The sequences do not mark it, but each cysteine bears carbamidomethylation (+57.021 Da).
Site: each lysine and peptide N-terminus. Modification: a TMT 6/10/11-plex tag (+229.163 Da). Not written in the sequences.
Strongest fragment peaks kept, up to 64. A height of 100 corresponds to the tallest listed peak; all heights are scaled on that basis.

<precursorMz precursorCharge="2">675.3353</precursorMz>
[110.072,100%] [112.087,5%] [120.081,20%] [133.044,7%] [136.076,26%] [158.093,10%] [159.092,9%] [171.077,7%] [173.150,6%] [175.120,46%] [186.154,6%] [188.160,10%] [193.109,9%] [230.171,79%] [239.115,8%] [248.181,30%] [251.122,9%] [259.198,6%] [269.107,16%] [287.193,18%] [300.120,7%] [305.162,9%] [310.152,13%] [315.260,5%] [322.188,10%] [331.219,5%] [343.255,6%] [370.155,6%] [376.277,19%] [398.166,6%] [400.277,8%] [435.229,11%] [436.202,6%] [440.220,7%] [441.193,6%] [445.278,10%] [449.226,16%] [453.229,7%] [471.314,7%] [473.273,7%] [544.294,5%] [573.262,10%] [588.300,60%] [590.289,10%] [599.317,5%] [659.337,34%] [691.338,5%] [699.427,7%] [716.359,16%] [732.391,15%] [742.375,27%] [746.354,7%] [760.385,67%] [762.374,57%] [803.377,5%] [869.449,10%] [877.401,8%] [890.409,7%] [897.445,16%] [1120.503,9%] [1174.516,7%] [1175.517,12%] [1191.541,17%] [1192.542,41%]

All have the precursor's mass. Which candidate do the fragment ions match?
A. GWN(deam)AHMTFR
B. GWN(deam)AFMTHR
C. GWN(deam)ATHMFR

Candidate C. b and y ion matches: 10 for A, 9 for B and 14 for C.

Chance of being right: 0.99
Annotation: [(110.072, "H immonium"), (112.087, "R-NH3 immonium"), (120.081, "F immonium"), (158.093, "y1-NH3"), (159.092, "W immonium"), (175.120, "y1"), (230.171, "cleaved tag"), (239.115, "TH internal"), (259.198, "a1"), (269.107, "HM internal"), (287.193, "b1"), (305.162, "y2-NH3"), (310.152, "ATH internal"), (322.188, "y2"), (370.155, "THM internal"), (436.202, "y3-NH3"), (440.220, "b6-H2O++"), (441.193, "ATHM internal"), (445.278, "a2"), (449.226, "b6++"), (453.229, "y3"), (473.273, "b2"), (573.262, "y4-NH3"), (588.300, "b3"), (590.289, "y4"), (659.337, "b4"), (691.338, "y5"), (732.391, "a5"), (742.375, "b5-H2O"), (760.385, "b5"), (762.374, "y6"), (869.449, "a6"), (877.401, "y7"), (897.445, "b6")]